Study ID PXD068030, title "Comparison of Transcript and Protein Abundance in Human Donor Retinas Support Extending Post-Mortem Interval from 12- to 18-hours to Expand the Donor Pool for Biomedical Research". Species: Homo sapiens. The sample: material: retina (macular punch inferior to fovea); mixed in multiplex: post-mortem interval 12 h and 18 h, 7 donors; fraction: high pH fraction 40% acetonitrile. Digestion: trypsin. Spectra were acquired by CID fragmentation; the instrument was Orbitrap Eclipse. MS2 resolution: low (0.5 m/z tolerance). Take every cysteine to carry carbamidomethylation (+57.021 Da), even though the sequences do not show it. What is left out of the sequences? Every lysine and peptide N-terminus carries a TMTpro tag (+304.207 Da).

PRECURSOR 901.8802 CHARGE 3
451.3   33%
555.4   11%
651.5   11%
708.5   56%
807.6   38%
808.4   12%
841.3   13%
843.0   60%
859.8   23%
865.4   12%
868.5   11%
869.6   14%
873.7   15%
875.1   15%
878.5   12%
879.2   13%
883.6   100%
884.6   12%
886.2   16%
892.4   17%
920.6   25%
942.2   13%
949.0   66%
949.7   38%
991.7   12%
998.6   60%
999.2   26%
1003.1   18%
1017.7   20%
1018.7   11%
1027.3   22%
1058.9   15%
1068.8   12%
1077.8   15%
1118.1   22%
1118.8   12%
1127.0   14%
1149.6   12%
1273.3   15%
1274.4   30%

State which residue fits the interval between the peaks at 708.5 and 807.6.
gap=99.1; residue=valine (V); residue mass=99.1

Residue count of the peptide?
Number of residues: 17.

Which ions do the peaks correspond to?
451.3  y1
651.5  y3
708.5  y4
807.6  y5
920.6  y6
555.4  b5(2+)
843.0  b10(2+)
892.4  b11(2+)
949.0  b12(2+)
998.6  b13(2+)
1027.3  b14(2+)
1077.8  b15(2+)
1127.0  b16(2+)
883.6  b11-H2O(2+)
1068.8  b15-H2O(2+)
808.4  y5 13C

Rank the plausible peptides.
1. KLGSDVFSQNVIVGTVK (firm)